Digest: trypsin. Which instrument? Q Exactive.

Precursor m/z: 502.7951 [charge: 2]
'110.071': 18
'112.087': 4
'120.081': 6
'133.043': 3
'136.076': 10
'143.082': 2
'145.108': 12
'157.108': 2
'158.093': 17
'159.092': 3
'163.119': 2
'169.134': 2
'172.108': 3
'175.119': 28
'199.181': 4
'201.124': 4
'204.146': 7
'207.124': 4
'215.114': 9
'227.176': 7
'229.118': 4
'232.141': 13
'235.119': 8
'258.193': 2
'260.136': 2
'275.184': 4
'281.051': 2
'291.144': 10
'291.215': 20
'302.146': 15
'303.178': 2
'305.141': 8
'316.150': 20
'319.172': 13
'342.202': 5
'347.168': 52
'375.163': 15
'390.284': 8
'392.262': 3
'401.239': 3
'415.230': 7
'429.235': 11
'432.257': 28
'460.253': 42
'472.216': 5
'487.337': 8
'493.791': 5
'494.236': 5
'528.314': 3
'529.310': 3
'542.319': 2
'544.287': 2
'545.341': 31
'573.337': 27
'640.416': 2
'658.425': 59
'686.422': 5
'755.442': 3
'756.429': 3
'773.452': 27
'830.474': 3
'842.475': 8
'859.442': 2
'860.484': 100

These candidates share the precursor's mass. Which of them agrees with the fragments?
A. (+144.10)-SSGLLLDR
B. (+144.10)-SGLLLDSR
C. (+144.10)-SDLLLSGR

Answer: C, (+144.10)-SDLLLSGR. The number of matched b and y ions is 6 for A, 4 for B and 12 for C.

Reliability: 99%
Fragment ions: y1 at 175.119; y3 at 319.172; y4 at 432.257; y5 at 545.341; y6 at 658.425; b1 at 232.141; b2 at 347.168; b3 at 460.253; b4 at 573.337; b5 at 686.422; b6 at 773.452; b7 at 830.474; y1-18 at 157.108; y1-17 at 158.093; y2-17 at 215.114; y3-17 at 302.146; y4-17 at 415.230; y5-17 at 528.314; y6-18 at 640.416; y7-17 at 756.429; b6-18 at 755.442; a1 at 204.146; parent-18^2+ at 493.791; internal-LL-28 at 199.181; internal-LS at 201.124; internal-LL at 227.176; internal-DL at 229.118; internal-DLL at 342.202; immonium R-17 at 112.087; tag ion at 145.108